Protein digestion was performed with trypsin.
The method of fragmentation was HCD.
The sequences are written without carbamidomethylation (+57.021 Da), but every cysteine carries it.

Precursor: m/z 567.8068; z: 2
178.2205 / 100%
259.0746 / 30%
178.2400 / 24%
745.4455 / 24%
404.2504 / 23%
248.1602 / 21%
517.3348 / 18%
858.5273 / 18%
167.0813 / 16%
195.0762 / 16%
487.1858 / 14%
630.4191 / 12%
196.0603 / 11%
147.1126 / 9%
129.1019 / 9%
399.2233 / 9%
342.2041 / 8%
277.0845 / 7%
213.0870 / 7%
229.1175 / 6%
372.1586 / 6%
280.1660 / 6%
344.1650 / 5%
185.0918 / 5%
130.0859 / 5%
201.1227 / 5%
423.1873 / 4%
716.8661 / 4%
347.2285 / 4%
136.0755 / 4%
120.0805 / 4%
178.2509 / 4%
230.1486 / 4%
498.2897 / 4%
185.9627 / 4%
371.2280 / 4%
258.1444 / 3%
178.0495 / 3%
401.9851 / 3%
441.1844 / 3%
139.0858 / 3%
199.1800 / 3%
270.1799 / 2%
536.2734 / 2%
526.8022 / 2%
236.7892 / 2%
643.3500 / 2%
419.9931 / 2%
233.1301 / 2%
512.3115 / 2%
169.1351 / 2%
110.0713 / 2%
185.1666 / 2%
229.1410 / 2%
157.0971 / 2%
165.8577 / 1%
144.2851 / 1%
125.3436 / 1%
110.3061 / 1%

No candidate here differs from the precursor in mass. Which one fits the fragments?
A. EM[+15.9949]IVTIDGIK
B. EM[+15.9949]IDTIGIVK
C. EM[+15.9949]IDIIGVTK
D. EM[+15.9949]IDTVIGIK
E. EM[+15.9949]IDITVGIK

EM[+15.9949]IDIIGVTK, listed as C. How many b and y ions match? 4 for A, 5 for B, 9 for C, 5 for D and 6 for E.

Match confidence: very high, 99%
Annotated peaks:
* 129.10 = y1-H2O
* 130.09 = y1-NH3
* 147.11 = y1
* 213.09 = b2-CH4SO
* 230.15 = y2-H2O
* 248.16 = y2
* 258.14 = GVT internal
* 259.07 = b2-H2O
* 270.18 = IGV internal
* 277.08 = b2
* 342.20 = IDI internal
* 347.23 = y3
* 371.23 = IGVT internal
* 372.16 = b3-H2O
* 399.22 = DIIG internal
* 404.25 = y4
* 487.19 = b4-H2O
* 517.33 = y5
* 630.42 = y6
* 745.45 = y7
* 858.53 = y8